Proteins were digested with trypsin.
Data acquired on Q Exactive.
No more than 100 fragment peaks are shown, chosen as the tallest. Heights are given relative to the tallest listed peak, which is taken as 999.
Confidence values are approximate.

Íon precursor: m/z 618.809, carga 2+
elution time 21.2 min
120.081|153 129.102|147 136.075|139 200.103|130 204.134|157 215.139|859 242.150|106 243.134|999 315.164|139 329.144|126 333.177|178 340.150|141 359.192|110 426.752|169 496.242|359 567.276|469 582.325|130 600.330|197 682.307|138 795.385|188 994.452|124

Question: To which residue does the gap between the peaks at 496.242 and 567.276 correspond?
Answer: Peak-to-peak difference 71.034; matches alanine (A), residue mass 71.037.

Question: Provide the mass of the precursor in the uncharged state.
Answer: Using (m/z − 1.00728) × 2, the mass is 1235.603 Da.

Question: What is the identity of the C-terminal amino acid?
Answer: Lysine, symbol K.

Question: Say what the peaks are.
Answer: 204.134 -> y2, 333.177 -> y3, 496.242 -> y4, 567.276 -> y5, 682.307 -> y6, 795.385 -> y7, 243.134 -> b2, 129.102 -> y1-H2O, 315.164 -> y3-H2O, 215.139 -> a2, 200.103 -> internal-AQ, 242.150 -> internal-QL, 329.144 -> internal-EAQ, 136.075 -> Y immonium

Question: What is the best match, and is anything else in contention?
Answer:
  IEAQLDAYEGK (high, 99%)

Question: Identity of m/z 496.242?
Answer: The ion y4 accounts for m/z 496.242: the last 4 residues (YEGK), charge 1+.

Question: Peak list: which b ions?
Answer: b2.